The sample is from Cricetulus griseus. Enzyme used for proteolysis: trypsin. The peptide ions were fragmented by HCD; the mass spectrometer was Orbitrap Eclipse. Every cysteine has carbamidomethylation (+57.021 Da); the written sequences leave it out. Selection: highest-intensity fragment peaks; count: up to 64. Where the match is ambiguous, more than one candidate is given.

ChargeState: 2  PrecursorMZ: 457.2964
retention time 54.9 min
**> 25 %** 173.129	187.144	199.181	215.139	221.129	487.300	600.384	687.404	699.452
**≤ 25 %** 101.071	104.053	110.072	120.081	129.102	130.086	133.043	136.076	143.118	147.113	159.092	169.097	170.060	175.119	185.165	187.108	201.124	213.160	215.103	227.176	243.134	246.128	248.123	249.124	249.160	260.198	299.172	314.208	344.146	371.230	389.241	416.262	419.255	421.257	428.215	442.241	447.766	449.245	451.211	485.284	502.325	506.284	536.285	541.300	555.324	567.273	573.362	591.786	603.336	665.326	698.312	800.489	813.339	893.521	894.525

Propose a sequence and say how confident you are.
TLVLAQIR
Confidence: 99%
Lower-ranked matches: -

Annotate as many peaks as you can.
y1: 175.12
y3: 416.26
y4: 487.30
y5: 600.38
y6: 699.45
b2: 215.14
b3: 314.21
a2: 187.14
imm(Q): 101.07

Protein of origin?
Elongator complex protein 1 (Elp1, G3H9F5), residues 723 to 730.

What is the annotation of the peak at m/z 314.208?
That peak, m/z 314.208, is b3: the first 3 residues (TLV), charge 1+.